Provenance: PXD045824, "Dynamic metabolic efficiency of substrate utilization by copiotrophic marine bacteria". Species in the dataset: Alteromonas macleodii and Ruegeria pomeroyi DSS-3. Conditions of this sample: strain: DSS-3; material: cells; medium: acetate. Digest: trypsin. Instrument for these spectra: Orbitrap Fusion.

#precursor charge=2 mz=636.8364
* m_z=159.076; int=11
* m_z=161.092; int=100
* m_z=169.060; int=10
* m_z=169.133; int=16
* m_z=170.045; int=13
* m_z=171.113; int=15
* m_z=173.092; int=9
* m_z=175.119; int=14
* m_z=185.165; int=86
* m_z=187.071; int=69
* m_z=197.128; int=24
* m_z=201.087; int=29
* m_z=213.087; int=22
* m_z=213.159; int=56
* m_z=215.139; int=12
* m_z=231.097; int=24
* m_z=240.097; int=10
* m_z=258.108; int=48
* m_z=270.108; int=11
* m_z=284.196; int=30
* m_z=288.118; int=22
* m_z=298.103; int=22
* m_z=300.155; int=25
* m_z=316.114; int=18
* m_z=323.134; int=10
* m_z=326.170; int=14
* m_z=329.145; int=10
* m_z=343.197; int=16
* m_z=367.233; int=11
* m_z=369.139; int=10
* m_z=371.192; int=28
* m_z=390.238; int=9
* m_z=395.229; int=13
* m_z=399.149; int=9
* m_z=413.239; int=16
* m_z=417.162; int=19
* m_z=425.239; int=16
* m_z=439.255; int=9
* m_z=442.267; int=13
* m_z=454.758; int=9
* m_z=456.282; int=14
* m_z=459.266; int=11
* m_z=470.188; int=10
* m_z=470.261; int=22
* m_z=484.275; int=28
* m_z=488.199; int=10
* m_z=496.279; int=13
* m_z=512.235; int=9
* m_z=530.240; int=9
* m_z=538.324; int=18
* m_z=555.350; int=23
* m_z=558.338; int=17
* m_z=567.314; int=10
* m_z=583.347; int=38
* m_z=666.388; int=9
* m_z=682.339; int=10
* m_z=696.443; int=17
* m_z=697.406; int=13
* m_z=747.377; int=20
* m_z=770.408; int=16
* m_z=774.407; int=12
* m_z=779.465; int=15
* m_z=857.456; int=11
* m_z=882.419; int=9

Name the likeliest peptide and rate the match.
LVAEGLLTEGEAA
Conf.: 99%

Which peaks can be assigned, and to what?
161.092 is y2+, 185.165 is a2+, 213.159 is b2+, 240.097 is int. AEG-H2O, 258.108 is int. AEG, 270.108 is int. TEG-H2O, 284.196 is b3+, 288.118 is int. TEG, 298.103 is int. EGE-H2O, 300.155 is int. VAE, 316.114 is int. EGE, 329.145 is y4-H2O+, 371.192 is int. AEGL, 395.229 is b4-H2O+, 413.239 is b4+, 417.162 is int. TEGE, 442.267 is a5+, 470.261 is b5+, 555.350 is a6+, 583.347 is b6+, 779.465 is b8-H2O+

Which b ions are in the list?
b2, b3, b4, b5 and b6.

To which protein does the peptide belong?
HAD-superfamily hydrolase, subfamily IA, variant 1 family protein (SPO3822, Q5LLU9, Ruegeria pomeroyi), residues 194 to 206.